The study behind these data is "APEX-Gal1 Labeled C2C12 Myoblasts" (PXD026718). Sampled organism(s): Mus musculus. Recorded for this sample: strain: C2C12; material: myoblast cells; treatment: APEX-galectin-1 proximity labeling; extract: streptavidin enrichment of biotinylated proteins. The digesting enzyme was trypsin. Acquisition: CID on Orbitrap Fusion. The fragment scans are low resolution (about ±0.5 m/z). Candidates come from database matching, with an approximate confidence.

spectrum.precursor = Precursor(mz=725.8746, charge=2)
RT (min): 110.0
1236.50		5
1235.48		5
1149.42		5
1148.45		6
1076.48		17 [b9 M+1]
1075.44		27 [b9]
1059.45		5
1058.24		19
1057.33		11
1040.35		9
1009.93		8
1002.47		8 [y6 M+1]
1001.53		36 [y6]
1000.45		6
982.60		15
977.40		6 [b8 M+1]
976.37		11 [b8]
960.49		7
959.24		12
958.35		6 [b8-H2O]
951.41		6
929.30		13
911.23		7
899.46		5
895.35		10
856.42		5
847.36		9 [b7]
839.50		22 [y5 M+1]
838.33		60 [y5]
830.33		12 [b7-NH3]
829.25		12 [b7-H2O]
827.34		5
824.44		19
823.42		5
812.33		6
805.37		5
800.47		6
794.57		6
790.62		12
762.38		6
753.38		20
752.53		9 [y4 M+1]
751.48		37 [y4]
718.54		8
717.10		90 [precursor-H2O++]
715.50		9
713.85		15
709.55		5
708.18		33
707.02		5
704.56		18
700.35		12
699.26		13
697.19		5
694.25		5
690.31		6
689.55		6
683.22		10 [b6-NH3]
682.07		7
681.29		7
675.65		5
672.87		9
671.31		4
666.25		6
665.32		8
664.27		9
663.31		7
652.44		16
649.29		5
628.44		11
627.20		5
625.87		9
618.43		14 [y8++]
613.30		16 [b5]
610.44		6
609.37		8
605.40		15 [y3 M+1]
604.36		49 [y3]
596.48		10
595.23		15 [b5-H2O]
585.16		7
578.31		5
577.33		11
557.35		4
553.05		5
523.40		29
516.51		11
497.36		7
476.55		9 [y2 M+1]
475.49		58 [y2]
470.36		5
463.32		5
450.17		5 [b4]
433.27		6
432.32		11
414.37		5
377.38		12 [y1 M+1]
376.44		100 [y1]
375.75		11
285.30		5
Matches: {"TNSFYSFEVK(tmt)": "99%"}
PTMs: a TMT 6/10/11-plex tag on K10
Monoisotopic mass: 1449.7343 Da
Residues the ladder does not order: T1-N2, S3-F4